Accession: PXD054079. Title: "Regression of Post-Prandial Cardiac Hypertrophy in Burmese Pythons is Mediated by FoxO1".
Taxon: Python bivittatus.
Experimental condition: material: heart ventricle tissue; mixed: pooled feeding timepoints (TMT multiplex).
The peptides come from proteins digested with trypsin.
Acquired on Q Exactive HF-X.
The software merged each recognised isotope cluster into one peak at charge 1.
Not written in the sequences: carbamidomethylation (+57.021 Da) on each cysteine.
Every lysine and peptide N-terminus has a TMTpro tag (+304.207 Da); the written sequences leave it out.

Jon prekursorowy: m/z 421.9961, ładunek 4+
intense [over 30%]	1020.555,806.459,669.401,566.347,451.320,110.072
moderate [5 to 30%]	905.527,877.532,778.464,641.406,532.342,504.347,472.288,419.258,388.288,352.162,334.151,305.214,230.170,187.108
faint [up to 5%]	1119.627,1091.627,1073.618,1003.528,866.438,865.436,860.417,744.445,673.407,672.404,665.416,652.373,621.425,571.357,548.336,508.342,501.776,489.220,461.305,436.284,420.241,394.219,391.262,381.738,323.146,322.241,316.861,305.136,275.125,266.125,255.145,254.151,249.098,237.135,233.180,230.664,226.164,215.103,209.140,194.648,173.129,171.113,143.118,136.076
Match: NLHHVDVDK - 99%
PTMs: only the fixed ones; Monoisotopic mass: 1683.9553 Da; Source protein: Titin (TTN, A0A9F5I8Y1); Position in protein: 16710-16718; Taxon: Python bivittatus; Observed mass: 1683.955 Da
Fragment assignments:
H immonium 110.072
internal-VD-CO 187.108
internal-HV-CO 209.140
internal-VD 215.103
y1++ 226.164
internal-HV 237.135
internal-HH 275.125
cleaved tag 305.214
internal-HVD 352.162
a1 391.262
b1 419.258
y1 451.320
internal-HHVD 489.220
b6-H2O++ 501.776
a2 504.347
b2 532.342
y2-H2O 548.336
y2 566.347
a3 641.406
b3-NH3 652.373
y3 665.416
b3 669.401
a4 778.464
b4 806.459
a5 877.532
b5 905.527
b6-NH3 1003.528
b6 1020.555
a7 1091.627
b7 1119.627